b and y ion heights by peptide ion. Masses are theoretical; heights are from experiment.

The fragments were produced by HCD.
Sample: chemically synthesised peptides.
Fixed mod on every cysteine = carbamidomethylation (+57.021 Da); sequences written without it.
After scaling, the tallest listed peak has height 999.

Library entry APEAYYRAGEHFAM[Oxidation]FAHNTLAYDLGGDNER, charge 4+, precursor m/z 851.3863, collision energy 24
169.097:74 <b2>;175.119:56 <y1>;298.140:67 <b3>;369.177:40 <b4>;380.683:47 <y7²⁺>
418.204:72 <y3>;519.728:98 <y9²⁺>;533.231:56 <y4>;590.253:288 <y5>;623.286:86 <b11²⁺>
647.274:999 <y6>;655.962:56 <b17³⁺>;693.976:95 <b18³⁺>;696.820:69 <b12²⁺>;727.658:438 <b19³⁺>
732.339:53 <b13²⁺>;760.358:441 <y7>;765.353:285 <b20³⁺>;765.680:517 <y20³⁺>;789.032:624 <b21³⁺>
805.856:71 <b14²⁺>;843.387:384 <b22³⁺>;875.385:445 <y8>;881.729:706 <b23³⁺>;919.424:177 <b24³⁺>
938.431:85 <b25³⁺>;957.768:60 <y25³⁺>;1038.449:367 <y9>;1078.816:52 <y28³⁺>;1079.487:189 <y19²⁺>
1109.486:255 <y10>;1147.526:72 <b20²⁺>;1148.016:113 <y20²⁺>;1183.045:112 <b21²⁺>;1222.570:97 <y11>
1322.090:69 <b23²⁺>;1323.618:94 <y12>

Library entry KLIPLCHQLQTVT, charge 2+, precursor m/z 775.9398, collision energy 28
120.066:335 <y1>;219.134:238 <y2>;242.186:185 <b2>;355.270:999 <b3>;495.781:165 <b8²⁺>
552.323:160 <b9²⁺>;616.353:603 <b10²⁺>;666.876:683 <b11²⁺>;716.411:553 <b12²⁺>;725.438:85 <b6>
862.497:102 <b7>;1196.609:670 <y10>;1231.698:188 <b10>;1309.693:76 <y11>

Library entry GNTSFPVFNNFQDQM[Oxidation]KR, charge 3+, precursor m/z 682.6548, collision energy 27
172.072:108 <b2>;175.119:29 <y1>;273.119:57 <b3>;289.658:6 <y4²⁺>;303.214:8 <y2>
347.171:4 <y5²⁺>;360.151:19 <b4>;450.249:7 <y3>;484.735:5 <y7²⁺>;507.220:19 <b5>
541.756:8 <y8²⁺>;578.308:41 <y4>;598.777:28 <y9²⁺>;604.273:2 <b6>;672.312:136 <y10²⁺>
693.335:25 <y5>;721.846:53 <y11²⁺>;770.372:999 <y12²⁺>;821.393:30 <y6>;843.906:211 <y13²⁺>
887.422:121 <y14²⁺>;937.946:63 <y15²⁺>;968.462:20 <y7>;1082.505:15 <y8>;1196.548:23 <y9>
1343.616:17 <y10>;1442.685:5 <y11>;1539.737:2 <y12>

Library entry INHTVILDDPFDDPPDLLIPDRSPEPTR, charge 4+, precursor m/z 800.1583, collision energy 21
175.119:12 <y1>;228.134:7 <b2>;365.193:13 <b3>;373.219:15 <y3>;396.242:16 <b7²⁺>
453.756:29 <b8²⁺>;466.241:22 <b4>;502.262:19 <y4>;511.269:135 <b9²⁺>;527.767:42 <y9²⁺>
535.958:9 <y14³⁺>;559.796:220 <b10²⁺>;565.309:95 <b5>;568.309:746 <y15³⁺>;584.309:34 <y10²⁺>
606.651:63 <y16³⁺>;633.330:116 <b11²⁺>;640.852:45 <y11²⁺>;678.393:197 <b6>;690.843:172 <b12²⁺>
694.016:6 <y18³⁺>;697.394:42 <y12²⁺>;726.367:695 <y19³⁺>;748.357:239 <b13²⁺>;754.907:23 <y13²⁺>
764.710:136 <y20³⁺>;791.477:96 <b7>;796.883:101 <b14²⁺>;803.052:20 <y21³⁺>;803.433:376 <y14²⁺>
840.747:40 <y22³⁺>;842.448:16 <y7>;851.960:999 <y15²⁺>;878.441:27 <y23³⁺>;906.504:116 <b8>
909.473:362 <y16²⁺>;911.464:17 <y24³⁺>;966.987:441 <y17²⁺>;990.833:12 <y26³⁺>;1008.505:9 <b27³⁺>
1021.531:373 <b9>;1040.521:143 <y18²⁺>;1089.047:74 <y19²⁺>;1118.584:12 <b10>;1146.561:18 <y20²⁺>
1204.074:21 <y21²⁺>;1265.652:15 <b11>;1380.679:16 <b12>;1495.706:96 <b13>

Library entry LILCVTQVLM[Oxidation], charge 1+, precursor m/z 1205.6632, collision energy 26
166.053:21 <y1>;227.175:17 <b2>;279.137:93 <y2>;340.259:20 <b3>;378.206:46 <y3>
500.290:72 <b4>;506.264:155 <y4>;599.359:188 <b5>;607.312:215 <y5>;700.406:123 <b6>
706.380:54 <y6>;828.465:392 <b7>;866.411:79 <y7>;927.533:999 <b8>;979.495:79 <y8>
1040.617:263 <b9>

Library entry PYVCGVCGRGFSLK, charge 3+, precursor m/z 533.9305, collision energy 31
147.113:210 <y1>;260.197:50 <y2>;261.123:470 <b2>;347.229:35 <y3>;360.192:98 <b3>
462.740:31 <y8²⁺>;512.274:27 <y9²⁺>;520.222:24 <b4>;540.785:165 <y10²⁺>;551.319:18 <y5>
553.747:6 <b10²⁺>;577.244:13 <b5>;620.800:804 <y11²⁺>;627.281:17 <b11²⁺>;670.334:999 <y12²⁺>
676.312:10 <b6>;707.420:92 <y6>;727.339:11 <b13²⁺>;751.866:525 <y13²⁺>;764.441:64 <y7>
924.472:82 <y8>;1023.540:17 <y9>;1080.562:93 <y10>;1240.593:49 <y11>;1340.587:6 <b12>

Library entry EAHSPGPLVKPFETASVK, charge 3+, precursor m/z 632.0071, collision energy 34
147.113:273 <y1>;201.087:7 <b2>;246.181:74 <y2>;333.213:118 <y3>;338.146:364 <b3>
338.656:112 <b7²⁺>;395.198:22 <b8²⁺>;404.250:81 <y4>;425.178:338 <b4>;439.735:286 <y8²⁺>
503.782:100 <y9²⁺>;505.298:156 <y5>;579.252:183 <b6>;634.341:147 <y6>;676.305:6 <b7>
686.895:65 <y13²⁺>;695.362:57 <b13²⁺>;735.422:224 <y14²⁺>;778.938:121 <y15²⁺>;781.404:180 <b15²⁺>
781.409:180 <y7>;789.389:198 <b8>;878.462:999 <y8>;888.457:139 <b9>;1006.557:181 <y9>
1016.552:16 <b10>;1105.625:49 <y10>;1218.709:10 <y11>;1315.762:10 <y12>;1372.783:15 <y13>

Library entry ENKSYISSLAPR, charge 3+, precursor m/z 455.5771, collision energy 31
172.108:20 <y3²⁺>;175.119:439 <y1>;228.650:40 <y4²⁺>;272.172:306 <y2>;343.209:598 <y3>
372.188:33 <b3>;456.293:420 <y4>;459.220:37 <b4>;543.325:649 <y5>;622.283:179 <b5>
630.357:999 <y6>;735.367:49 <b6>

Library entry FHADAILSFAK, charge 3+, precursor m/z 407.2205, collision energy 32
147.113:284 <y1>;183.113:26 <y3²⁺>;218.150:581 <y2>;236.103:27 <b4²⁺>;283.171:25 <y5²⁺>
285.135:485 <b2>;356.172:131 <b3>;365.218:261 <y3>;452.250:848 <y4>;471.199:393 <b4>
542.236:999 <b5>;565.334:644 <y5>;655.320:312 <b6>

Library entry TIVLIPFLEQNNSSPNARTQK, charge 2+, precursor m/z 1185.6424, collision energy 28
215.139:150 <b2>;314.207:573 <b3>;376.219:26 <y3>;427.292:999 <b4>;532.320:17 <y4>
540.376:248 <b5>;603.357:17 <y5>;784.497:17 <b7>;814.453:105 <y7>;897.581:19 <b8>
901.485:40 <y8>;915.958:999 <y16²⁺>;972.500:198 <y17²⁺>;988.517:29 <y9>;1029.042:124 <y18²⁺>
1078.577:150 <y19²⁺>;1102.560:50 <y10>;1216.603:43 <y11>;1344.661:82 <y12>;1473.704:86 <y13>
1586.788:40 <y14>;1733.857:27 <y15>;1830.909:793 <y16>

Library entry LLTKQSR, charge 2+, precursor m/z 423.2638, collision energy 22
175.119:11 <y1>;227.175:304 <b2>;259.656:19 <y4²⁺>;262.151:30 <y2>;310.180:521 <y5²⁺>
328.223:49 <b3>;366.722:408 <y6²⁺>;390.210:164 <y3>;518.305:194 <y4>;619.352:999 <y5>
671.409:7 <b6>;732.436:74 <y6>

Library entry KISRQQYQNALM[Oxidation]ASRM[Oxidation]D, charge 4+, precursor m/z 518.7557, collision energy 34
134.045:171 <y1>;242.186:22 <b2>;281.080:20 <y2>;298.129:29 <y5²⁺>;344.858:25 <b8³⁺>
371.222:54 <b6²⁺>;371.647:52 <y6²⁺>;382.872:45 <b9³⁺>;406.551:41 <b10³⁺>;428.189:24 <y7²⁺>
437.181:36 <y3>;444.246:61 <b11³⁺>;452.754:139 <b7²⁺>;516.783:403 <b8²⁺>;524.213:190 <y4>
573.804:999 <b9²⁺>;595.250:413 <y5>;609.323:750 <b10²⁺>;665.865:122 <b11²⁺>;739.383:22 <b12²⁺>
741.437:25 <b6>;742.286:457 <y6>;855.370:30 <y7>;904.500:51 <b7>

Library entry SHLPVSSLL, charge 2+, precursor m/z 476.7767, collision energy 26
132.102:756 <y1>;225.098:102 <b2>;245.186:331 <y2>;338.182:540 <b3>;354.687:81 <b7²⁺>
411.229:58 <b8²⁺>;435.235:30 <b4>;534.303:191 <b5>;621.336:129 <b6>;708.367:999 <b7>
821.452:530 <b8>

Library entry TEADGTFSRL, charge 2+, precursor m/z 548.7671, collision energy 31
132.102:41 <y1>;231.098:559 <b2>;302.135:59 <b3>;375.235:80 <y3>;522.303:136 <y4>
623.351:97 <y5>;680.373:529 <y6>;795.400:445 <y7>;866.437:999 <y8>